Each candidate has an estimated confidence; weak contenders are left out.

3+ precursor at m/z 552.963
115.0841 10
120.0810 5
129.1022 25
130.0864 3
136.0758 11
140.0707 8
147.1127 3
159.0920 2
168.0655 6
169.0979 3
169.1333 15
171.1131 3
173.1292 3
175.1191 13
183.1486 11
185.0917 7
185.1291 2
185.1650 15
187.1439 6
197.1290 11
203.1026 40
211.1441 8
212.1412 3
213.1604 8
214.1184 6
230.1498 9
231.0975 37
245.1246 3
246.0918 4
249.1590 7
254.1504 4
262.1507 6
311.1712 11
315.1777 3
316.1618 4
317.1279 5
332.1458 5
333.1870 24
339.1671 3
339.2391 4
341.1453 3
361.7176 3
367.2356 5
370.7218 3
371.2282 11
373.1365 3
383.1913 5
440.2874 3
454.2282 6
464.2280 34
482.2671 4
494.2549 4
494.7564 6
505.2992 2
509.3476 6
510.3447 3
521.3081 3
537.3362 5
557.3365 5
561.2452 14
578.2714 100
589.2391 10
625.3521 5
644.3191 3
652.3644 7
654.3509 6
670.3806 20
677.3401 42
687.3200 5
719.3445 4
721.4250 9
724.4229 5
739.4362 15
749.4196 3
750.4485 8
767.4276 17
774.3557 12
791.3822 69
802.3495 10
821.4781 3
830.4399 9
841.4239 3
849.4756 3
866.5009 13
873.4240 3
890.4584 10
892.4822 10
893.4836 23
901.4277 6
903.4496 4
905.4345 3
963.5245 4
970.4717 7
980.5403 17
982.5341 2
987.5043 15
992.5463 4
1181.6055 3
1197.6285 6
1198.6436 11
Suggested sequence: TETKPLPVNVNMASR - 0.99
Modifications: none | Chemical formula: C70H121N21O23S | Explained intensity: 64% | From protein: RRM domain-containing protein (SMACR_07222, A0A8S8ZR36) | Location: 431-445 | Observed mass: 1655.867 Da
Ion assignments: 175.1191 y1 | 262.1507 y2 | 333.1870 y3 | 464.2280 y4 | 578.2714 y5 | 677.3401 y6 | 791.3822 y7 | 890.4584 y8 | 987.5043 y9 | 494.2549 y9^2 | 231.0975 b2 | 332.1458 b3 | 670.3806 b6 | 767.4276 b7 | 866.5009 b8 | 980.5403 b9 | 245.1246 y2-NH3 | 315.1777 y3-H2O | 316.1618 y3-NH3 | 561.2452 y5-NH3 | 774.3557 y7-NH3 | 873.4240 y8-NH3 | 970.4717 y9-NH3 | 652.3644 b6-H2O | 749.4196 b7-H2O | 849.4756 b8-NH3 | 203.1026 a2 | 739.4362 a7 | 169.1333 int PV-CO | 183.1486 int PL-CO | 197.1290 int PV | 211.1441 int PL | 212.1412 int TK-H2O | 214.1184 int VN | 230.1498 int TK | 246.0918 int NM | 311.1712 int PVN | 317.1279 int NMA | 339.2391 int KPL | 440.2874 int TKPL | 521.3081 int PLPVN

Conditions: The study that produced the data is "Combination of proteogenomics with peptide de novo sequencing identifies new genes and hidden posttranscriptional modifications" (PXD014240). The sample under study is from Sordaria macrospora. Conditions of this sample: strain: R19027 (wild type); genotype: wild type; genome: PRJNA391581; material: mycelium; time: 7 days; medium: BMM liquid medium; method: trypsin digestion, pH 8. Peptides were produced with trypsin as the protease.